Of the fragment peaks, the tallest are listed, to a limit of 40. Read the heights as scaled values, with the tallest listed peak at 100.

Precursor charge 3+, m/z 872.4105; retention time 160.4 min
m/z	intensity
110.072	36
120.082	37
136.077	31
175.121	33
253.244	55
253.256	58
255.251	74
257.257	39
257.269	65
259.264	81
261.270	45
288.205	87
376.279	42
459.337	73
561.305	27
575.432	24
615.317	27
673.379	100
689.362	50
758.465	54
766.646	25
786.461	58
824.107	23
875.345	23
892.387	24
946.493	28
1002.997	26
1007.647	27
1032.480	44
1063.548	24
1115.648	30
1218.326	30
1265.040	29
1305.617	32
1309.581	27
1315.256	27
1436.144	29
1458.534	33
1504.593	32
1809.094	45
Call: [+229.1629]-LGSEGLC[+57.0215]TEEMFPMDGAGTDLR
Match probability: 0.90
Modified residues: a TMT 6/10/11-plex tag on the N-terminus and carbamidomethylation on C7; Formula: C106[13C]4H176N27[15N]O39S3; Theoretical neutral mass: 2614.1916 Da; Intensity explained: 35%; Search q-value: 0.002; Protein: NADH-ubiquinone oxidoreductase 75 kDa subunit, mitochondrial (MGAL_10B061494, A0A8B6H6W6); Protein positions: 455-476; Observed mass: 2614.210 Da
Marked peaks:
110.072	36	?
120.082	37	imm(F)
136.077	31	?
175.121	33	y1
253.244	55	?
253.256	58	?
255.251	74	?
257.257	39	?
257.269	65	?
259.264	81	?
261.270	45	?
288.205	87	y2
376.279	42	?
459.337	73	?
561.305	27	y5
575.432	24	?
615.317	27	y6-17
673.379	100	b5
689.362	50	y7
758.465	54	a6
766.646	25	?
786.461	58	b6
824.107	23	?
875.345	23	?
892.387	24	?
946.493	28	b7
1002.997	26	?
1007.647	27	?
1032.480	44	y10
1063.548	24	?
1115.648	30	?
1218.326	30	?
1265.040	29	?
1305.617	32	b10
1309.581	27	?
1315.256	27	?
1436.144	29	?
1458.534	33	?
1504.593	32	?
1809.094	45	?

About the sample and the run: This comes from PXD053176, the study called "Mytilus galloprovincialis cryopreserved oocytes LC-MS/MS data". Sampled organism(s): Mytilus galloprovincialis. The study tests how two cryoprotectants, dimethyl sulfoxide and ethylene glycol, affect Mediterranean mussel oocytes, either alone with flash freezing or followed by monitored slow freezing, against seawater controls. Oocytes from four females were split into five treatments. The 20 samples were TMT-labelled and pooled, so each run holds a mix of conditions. Conditions of this sample: material: oocytes; multiplexed conditions: seawater control, DMSO 1.5 M, ethylene glycol 1.5 M, each cryoprotectant with flash freezing or monitored slow freezing; fraction: 3. The digestion used trypsin. Measured on LTQ Orbitrap Elite.